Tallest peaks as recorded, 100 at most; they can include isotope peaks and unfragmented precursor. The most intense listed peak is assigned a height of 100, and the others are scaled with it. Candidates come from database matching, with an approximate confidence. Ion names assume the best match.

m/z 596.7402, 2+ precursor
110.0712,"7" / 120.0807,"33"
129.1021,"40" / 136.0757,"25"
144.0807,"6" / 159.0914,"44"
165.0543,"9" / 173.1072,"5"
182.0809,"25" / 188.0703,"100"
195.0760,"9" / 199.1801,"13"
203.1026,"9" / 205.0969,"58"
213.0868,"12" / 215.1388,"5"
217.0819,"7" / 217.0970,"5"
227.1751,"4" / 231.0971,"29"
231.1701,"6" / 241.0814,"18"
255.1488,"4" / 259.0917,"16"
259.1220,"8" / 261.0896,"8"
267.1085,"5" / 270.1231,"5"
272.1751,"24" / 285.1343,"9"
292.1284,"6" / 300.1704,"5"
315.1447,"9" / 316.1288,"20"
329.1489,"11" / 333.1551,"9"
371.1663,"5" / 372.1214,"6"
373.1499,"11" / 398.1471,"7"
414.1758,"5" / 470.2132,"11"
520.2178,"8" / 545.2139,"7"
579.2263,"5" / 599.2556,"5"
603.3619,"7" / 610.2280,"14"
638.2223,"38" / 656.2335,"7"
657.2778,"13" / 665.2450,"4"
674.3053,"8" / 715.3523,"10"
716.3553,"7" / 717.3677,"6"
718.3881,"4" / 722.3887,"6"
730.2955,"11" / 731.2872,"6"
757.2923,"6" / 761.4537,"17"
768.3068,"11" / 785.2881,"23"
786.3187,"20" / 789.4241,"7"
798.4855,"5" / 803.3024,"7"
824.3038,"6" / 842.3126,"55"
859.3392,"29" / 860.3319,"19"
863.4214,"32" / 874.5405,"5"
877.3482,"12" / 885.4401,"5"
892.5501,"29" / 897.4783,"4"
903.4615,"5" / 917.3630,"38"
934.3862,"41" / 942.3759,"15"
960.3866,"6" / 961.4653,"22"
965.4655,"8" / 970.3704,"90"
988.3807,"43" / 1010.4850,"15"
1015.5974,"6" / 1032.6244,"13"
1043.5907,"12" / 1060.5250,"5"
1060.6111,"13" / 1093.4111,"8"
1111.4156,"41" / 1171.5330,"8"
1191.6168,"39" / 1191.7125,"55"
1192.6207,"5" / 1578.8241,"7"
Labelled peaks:
* 205.0969 = y1 +W
* 333.1551 = y2 +Q
* 674.3053 = y5 +HFG
* 934.3862 = y7 +ME
* 259.0917 = b2 +EE
* 656.2335 = b5 +MEH
* 803.3024 = b6 +F
* 988.3807 = b8 +GQ
* 315.1447 = y2-18
* 316.1288 = y2-17
* 373.1499 = y3-17
* 520.2178 = y4-17
* 657.2778 = y5-17
* 786.3187 = y6-17
* 917.3630 = y7-17
* 241.0814 = b2-18
* 372.1214 = b3-18
* 638.2223 = b5-18
* 785.2881 = b6-18
* 842.3126 = b7-18
* 970.3704 = b8-18
* 231.0971 = a2
* 960.3866 = a8
* 261.0896 = EM internal
* 267.1085 = EH internal
* 285.1343 = HF internal
* 398.1471 = MEH internal
* 414.1758 = EHF internal
* 470.2132 = HFGQ internal
* 545.2139 = MEHF internal
* 110.0712 = imm(H)
* 120.0807 = imm(F)
* 159.0914 = imm(W)
Putative peptide: EEMEHFGQW, 99%
Elemental formula: C53H69N13O17S
Calculated monoisotopic mass: 1191.4655 Da
Cleavages seen: 6 of 8
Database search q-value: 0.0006
Protein match: Procollagen-lysine,2-oxoglutarate 5-dioxygenase 1 (PLOD1, Q02809)
Taxon: Homo sapiens
Order not fixed by the main ion series: M3-E4

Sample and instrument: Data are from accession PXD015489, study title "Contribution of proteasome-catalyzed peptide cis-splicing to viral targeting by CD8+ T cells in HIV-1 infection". The material is from Homo sapiens. Experimental condition: strain: C8166; material: T cell line cells; treatment: uninfected; extract: HLA class I-bound peptides (W6/32 immunoprecipitation). Protease: none. The mass spectrometer was Orbitrap Fusion Lumos.